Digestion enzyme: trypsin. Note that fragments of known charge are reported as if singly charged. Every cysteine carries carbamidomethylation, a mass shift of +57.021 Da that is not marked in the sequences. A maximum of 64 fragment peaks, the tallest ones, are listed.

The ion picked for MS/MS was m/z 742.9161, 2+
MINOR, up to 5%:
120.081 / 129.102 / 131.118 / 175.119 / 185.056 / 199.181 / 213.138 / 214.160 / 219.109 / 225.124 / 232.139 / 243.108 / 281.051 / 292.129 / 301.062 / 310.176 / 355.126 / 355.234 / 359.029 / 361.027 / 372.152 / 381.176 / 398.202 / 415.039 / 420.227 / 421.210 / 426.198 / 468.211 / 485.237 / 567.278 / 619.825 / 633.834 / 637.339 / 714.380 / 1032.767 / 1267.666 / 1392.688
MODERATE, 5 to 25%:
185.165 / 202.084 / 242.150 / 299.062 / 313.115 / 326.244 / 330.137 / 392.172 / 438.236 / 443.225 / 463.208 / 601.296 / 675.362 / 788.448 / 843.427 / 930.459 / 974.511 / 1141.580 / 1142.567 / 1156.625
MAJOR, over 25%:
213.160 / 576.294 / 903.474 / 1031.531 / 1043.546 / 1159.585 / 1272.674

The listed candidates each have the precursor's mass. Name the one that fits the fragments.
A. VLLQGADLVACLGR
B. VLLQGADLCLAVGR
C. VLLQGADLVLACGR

Select C (VLLQGADLVLACGR).

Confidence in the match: 0.99
Fragment annotation: 175.119 is y1, 232.139 is y2, 392.172 is y3, 463.208 is y4, 576.294 is y5, 675.362 is y6, 788.448 is y7, 903.474 is y8, 974.511 is y9, 1031.531 is y10, 1159.585 is y11, 1272.674 is y12, 213.160 is b2, 326.244 is b3, 1141.580 is y11-18, 1142.567 is y11-17, 185.165 is a2, 242.150 is internal-LQ, 355.234 is internal-LLQ, 372.152 is internal-QGAD